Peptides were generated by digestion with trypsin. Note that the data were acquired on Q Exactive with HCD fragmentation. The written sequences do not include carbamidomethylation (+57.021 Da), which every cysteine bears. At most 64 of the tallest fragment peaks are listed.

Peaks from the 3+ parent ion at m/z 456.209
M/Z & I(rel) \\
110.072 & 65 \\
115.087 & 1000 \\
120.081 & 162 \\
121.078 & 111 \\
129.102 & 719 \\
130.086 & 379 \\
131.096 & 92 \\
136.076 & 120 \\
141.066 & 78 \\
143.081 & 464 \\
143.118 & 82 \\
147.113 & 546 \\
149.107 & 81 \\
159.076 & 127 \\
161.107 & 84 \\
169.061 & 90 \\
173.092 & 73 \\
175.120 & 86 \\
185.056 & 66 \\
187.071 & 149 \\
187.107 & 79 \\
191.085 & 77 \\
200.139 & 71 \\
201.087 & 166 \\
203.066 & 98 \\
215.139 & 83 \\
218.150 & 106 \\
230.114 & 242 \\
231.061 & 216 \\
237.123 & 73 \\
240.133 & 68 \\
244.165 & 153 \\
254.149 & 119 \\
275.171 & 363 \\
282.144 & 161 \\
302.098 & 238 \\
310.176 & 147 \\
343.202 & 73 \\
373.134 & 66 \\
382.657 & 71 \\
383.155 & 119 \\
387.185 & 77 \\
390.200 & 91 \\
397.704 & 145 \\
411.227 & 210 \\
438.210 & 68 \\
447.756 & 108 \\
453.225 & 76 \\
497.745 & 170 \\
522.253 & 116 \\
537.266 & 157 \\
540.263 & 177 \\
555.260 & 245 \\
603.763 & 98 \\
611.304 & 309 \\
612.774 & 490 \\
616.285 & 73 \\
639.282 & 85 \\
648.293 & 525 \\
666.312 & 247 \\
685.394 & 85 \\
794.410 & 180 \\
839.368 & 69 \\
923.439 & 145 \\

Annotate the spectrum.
{"a2+": 115.087, "immonium F": 120.081, "y1-H2O+": 129.102, "y1-NH3+": 130.086, "b2+": 143.081, "y1+": 147.113, "int AD-CO": 159.076, "int AE-CO": 173.092, "int AD": 187.071, "y2-H2O+": 200.139, "int AE": 201.087, "int DD-CO": 203.066, "y2+": 218.150, "a3+": 230.114, "int DD": 231.061, "y3+": 275.171, "int ADD": 302.098, "b4+": 373.134, "int EKE": 387.185, "y4+": 390.200, "y7++": 397.704, "y8-H2O++": 453.225, "y9++": 497.745, "y5+": 537.266, "y10++": 555.260, "y11-H2O++": 603.763, "y11++": 612.774, "y12-H2O++": 639.282, "y12++": 648.293, "y6+": 666.312, "y7+": 794.410, "y8+": 923.439}

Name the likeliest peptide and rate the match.
1. AADDAEKEFDGAK | firm, 99%